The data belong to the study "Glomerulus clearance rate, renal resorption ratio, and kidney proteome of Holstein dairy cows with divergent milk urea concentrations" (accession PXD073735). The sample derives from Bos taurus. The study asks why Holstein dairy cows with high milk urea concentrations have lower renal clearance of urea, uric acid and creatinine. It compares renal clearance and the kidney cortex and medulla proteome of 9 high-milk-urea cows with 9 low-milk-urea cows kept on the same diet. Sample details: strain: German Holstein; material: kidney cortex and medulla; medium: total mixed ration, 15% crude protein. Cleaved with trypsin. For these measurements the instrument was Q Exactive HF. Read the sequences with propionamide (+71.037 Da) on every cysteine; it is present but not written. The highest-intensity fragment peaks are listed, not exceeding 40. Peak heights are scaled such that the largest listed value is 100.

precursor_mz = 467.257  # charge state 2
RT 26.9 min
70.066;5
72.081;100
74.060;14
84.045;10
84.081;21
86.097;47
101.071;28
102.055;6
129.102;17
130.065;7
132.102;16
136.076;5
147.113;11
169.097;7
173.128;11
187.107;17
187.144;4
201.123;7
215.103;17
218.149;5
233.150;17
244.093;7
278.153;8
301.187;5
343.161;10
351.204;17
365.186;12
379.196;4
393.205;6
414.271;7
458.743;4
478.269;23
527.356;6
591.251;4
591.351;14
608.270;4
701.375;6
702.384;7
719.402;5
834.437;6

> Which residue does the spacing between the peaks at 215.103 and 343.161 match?
The two peaks differ by 128.058; this matches glutamine (Q), residue mass 128.059.

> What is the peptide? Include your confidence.
VDQIIM[Oxidation]AK, 99%

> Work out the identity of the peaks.
y1: 147.113
y2: 218.149
y3: 365.186
y4: 478.269
y5: 591.351
y7: 834.437
b2: 215.103
b3: 343.161
y1-H2O: 129.102
y2-NH3: 201.123
y3-CH4SO: 301.187
y4-CH4SO: 414.271
y5-CH4SO: 527.356
y6-NH3: 702.384
a2: 187.107
prec-NH3²⁺: 458.743
int. DQ: 244.093
immonium V: 72.081
immonium Q-NH3: 84.045
immonium K-NH3: 84.081
immonium L/I: 86.097
immonium Q: 101.071

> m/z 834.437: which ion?
The ion y7 accounts for m/z 834.437: the last 7 residues (DQIIMAK), charge 1+.

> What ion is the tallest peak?
m/z 72.081 = immonium V; the immonium ion of valine.

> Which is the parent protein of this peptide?
T-complex protein 1 subunit theta (CCT8, Q3ZCI9), residues 521 to 528; it is shared, with other genes numbering 2.